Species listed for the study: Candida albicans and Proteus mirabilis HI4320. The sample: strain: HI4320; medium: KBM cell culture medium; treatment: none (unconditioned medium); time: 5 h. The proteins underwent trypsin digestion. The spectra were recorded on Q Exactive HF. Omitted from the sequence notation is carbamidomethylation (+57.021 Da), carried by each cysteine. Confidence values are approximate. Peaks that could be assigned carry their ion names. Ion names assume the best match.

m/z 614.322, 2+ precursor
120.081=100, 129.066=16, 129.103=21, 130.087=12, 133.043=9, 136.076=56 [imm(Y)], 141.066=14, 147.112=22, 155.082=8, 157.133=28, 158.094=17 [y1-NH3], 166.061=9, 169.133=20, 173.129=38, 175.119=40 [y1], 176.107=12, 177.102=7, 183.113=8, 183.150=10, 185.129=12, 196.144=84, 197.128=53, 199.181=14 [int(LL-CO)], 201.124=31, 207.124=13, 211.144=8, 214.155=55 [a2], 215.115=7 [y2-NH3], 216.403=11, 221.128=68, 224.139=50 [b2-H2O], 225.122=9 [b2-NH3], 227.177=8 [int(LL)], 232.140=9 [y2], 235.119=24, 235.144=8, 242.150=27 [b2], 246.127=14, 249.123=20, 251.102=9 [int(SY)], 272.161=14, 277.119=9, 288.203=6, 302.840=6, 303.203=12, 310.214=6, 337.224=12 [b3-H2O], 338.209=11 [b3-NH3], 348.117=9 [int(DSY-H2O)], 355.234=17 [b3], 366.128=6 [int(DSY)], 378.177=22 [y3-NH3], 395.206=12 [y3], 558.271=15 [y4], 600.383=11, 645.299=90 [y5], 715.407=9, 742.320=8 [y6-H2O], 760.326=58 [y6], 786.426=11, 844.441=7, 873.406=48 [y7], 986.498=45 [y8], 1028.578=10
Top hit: QLLLDSYYGR - 99%
Modified residues: none; Share of listed intensity explained: 46%; Backbone bonds with an ion: 8 of 9